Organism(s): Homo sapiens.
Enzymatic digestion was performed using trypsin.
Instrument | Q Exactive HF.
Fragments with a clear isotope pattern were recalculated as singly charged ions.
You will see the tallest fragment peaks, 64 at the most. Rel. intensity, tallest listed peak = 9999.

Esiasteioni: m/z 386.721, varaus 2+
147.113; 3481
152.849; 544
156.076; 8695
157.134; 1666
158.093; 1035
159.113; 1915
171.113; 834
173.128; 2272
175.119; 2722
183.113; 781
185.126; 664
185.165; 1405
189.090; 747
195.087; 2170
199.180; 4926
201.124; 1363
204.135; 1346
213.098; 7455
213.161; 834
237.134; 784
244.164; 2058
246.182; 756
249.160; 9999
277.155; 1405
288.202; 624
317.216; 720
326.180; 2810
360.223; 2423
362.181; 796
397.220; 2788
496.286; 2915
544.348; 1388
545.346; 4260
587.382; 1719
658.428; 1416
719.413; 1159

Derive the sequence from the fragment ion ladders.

A precursor at m/z 386.721 with charge 2+ means a neutral mass of 771.427 Da.

y ladder, read from the C-terminal end, beginning with water plus a proton (19.018):
y1 156.076: +137.058 = H
y2 213.098: +57.022 = G
y3 326.180: +113.082 = L/I
y4 397.220: +71.040 = A
y5 496.286: +99.066 = V
From the last y ion to the intact peptide (MH+): 276.15 = maybe L/I + Y; order not shown

Together the steps give {276.15}VALGH, with each open stretch written as its mass. I and L are not distinguished.

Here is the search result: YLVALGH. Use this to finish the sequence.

276.15 = YL (calculated 276.147)
Its calculated mass is 771.428 Da, and the precursor gives 771.427.

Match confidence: 99%
Fragment matches: 156.076 (y1), 157.134 (int. AL-CO), 171.113 (int. VA), 185.126 (int. AL), 185.165 (int. LV-CO), 195.087 (y2-H2O), 213.098 (y2), 213.161 (int. LV), 249.160 (a2), 277.155 (b2), 326.180 (y3), 397.220 (y4), 496.286 (y5)